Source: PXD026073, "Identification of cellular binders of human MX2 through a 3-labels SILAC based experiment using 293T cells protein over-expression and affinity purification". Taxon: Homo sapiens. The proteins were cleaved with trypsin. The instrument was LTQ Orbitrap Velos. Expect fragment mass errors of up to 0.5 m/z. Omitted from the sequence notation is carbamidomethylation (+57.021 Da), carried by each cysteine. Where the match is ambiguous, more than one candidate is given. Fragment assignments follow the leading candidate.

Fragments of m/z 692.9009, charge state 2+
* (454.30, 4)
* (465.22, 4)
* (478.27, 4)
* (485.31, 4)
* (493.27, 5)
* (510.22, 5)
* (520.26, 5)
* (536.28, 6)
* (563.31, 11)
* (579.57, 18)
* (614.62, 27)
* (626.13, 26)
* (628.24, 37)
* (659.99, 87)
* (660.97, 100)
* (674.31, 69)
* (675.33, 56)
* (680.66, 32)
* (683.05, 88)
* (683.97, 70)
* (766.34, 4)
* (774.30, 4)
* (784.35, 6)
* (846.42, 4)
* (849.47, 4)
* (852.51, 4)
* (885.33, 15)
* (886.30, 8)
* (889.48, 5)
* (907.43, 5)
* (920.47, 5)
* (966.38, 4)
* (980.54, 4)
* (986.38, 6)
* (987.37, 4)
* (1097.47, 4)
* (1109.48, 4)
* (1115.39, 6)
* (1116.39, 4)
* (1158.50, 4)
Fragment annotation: 536.28 y4, 920.47 y7, 1158.50 y9, 579.57 y9++, 465.22 b4, 849.47 b7, 986.38 b8, 766.34 y6-NH3, 987.37 b8 isotope
Peptide call: LLTHHK[+4.0251]DHFTK[+4.0251] [35%] / none of these [65%]